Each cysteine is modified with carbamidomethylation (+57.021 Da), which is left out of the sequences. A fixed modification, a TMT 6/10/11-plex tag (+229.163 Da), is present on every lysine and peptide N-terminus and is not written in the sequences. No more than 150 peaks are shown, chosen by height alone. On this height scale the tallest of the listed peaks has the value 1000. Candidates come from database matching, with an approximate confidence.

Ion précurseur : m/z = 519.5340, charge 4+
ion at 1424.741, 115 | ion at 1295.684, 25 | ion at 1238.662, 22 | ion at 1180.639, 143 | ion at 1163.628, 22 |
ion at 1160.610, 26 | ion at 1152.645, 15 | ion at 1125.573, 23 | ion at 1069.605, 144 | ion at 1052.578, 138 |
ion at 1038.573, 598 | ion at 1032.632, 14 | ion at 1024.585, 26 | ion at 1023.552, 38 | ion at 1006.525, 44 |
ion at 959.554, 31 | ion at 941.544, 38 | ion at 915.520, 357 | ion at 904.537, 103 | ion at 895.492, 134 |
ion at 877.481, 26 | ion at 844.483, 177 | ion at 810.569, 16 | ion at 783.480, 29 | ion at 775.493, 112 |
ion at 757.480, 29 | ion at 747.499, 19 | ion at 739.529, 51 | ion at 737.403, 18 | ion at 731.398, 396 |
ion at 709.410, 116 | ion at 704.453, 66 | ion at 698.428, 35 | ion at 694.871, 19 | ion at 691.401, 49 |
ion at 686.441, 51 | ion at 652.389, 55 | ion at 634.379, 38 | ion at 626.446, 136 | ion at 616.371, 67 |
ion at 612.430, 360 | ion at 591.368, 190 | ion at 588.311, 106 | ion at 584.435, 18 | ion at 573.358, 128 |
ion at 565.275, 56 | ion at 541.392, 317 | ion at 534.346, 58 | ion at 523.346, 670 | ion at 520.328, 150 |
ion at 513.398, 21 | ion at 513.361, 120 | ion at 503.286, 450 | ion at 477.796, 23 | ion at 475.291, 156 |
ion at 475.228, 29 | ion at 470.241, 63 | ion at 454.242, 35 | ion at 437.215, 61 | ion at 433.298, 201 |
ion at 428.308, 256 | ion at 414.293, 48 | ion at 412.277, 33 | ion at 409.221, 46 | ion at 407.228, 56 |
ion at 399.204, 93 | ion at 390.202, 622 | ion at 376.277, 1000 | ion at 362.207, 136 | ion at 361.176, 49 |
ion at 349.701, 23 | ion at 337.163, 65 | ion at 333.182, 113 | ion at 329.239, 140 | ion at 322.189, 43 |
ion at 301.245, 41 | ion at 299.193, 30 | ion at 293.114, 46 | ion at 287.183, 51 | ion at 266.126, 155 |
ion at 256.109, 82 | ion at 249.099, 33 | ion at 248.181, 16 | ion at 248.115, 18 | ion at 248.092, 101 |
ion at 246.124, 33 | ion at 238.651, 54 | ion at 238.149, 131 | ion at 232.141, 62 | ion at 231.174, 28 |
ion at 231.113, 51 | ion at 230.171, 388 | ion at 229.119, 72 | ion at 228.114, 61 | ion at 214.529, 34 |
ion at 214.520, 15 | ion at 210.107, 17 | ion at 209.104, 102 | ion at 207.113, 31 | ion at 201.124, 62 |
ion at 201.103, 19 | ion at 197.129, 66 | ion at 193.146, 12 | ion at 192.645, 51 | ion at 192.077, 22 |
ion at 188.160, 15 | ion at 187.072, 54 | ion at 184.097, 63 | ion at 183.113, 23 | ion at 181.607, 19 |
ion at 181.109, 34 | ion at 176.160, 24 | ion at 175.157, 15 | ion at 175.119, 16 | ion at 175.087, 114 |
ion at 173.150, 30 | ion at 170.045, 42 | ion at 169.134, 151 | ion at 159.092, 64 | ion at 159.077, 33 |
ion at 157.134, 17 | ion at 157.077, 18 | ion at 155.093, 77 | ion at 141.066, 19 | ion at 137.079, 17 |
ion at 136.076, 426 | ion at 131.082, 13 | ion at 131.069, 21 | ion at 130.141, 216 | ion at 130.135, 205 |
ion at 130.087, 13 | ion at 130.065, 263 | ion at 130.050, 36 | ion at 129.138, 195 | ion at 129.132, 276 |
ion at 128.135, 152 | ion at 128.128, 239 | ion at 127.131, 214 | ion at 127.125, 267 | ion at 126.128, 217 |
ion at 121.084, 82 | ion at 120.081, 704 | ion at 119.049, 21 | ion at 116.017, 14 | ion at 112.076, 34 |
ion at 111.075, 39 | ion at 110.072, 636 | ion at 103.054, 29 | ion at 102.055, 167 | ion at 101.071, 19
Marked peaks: 101.071 -> imm(Q) | 102.055 -> imm(E) | 110.072 -> imm(H) | 111.075 -> imm(H) M+1 | 120.081 -> imm(F) | 121.084 -> imm(F) M+1 | 126.128 -> reporter | 127.125 -> reporter | 127.131 -> reporter | 128.128 -> reporter | 128.135 -> reporter | 129.132 -> reporter | 129.138 -> reporter | 130.135 -> reporter | 130.141 -> reporter | 159.077 -> internal-GE-CO | 159.092 -> imm(W) | 181.109 -> internal-AH-CO | 187.072 -> internal-GE | 201.124 -> internal-LD-CO | 209.104 -> internal-AH | 210.107 -> internal-AH M+1 | 229.119 -> internal-LD | 230.171 -> whole tag | 231.174 -> whole tag M+1 | 266.126 -> internal-HQ | 322.189 -> internal-LAH | 337.163 -> internal-AHQ | 362.207 -> a1 | 376.277 -> y1 | 390.202 -> b1 | 437.215 -> internal-DLAH | 475.291 -> a2 | 503.286 -> b2 | 523.346 -> y2 | 616.371 -> b3 | 634.379 -> y3-H2O | 652.389 -> y3 | 691.401 -> y4-H2O | 709.410 -> y4 | 731.398 -> b4 | 844.483 -> b5 | 877.481 -> y5-H2O | 895.492 -> y5 | 915.520 -> b6 | 1006.525 -> y6-NH3 | 1023.552 -> y6 | 1024.585 -> a7 | 1052.578 -> b7 | 1152.645 -> a8 | 1160.610 -> y7 | 1180.639 -> b8
Likeliest peptide: CILDLAHQWGEFK
Conf.: 99%
Formula: C90[13C]8H149N21[15N]2O24S
Cleavages seen: 12 of 12
From protein: Branched-chain-amino-acid aminotransferase, cytosolic (BCAT1, P54687)
Observed mass: 2074.107 Da
Order not shown by the fragments: none

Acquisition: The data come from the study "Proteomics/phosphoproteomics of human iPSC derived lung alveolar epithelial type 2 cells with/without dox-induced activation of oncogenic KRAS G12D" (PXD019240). The sample originates from Homo sapiens. Sample details: strain: iPSC line with NKX2-1 GFP and SFTPC tdTomato reporters; material: iPSC-derived alveolar epithelial type 2 cells; genotype: doxycycline-inducible KRAS G12D in AAVS1; extract: whole proteome; tmt mix: doxycycline vs vehicle. Protein digestion was performed with trypsin. Run on Q Exactive HF-X. Multiply charged fragments may be listed at their singly charged m/z, since the data were charge-deconvoluted.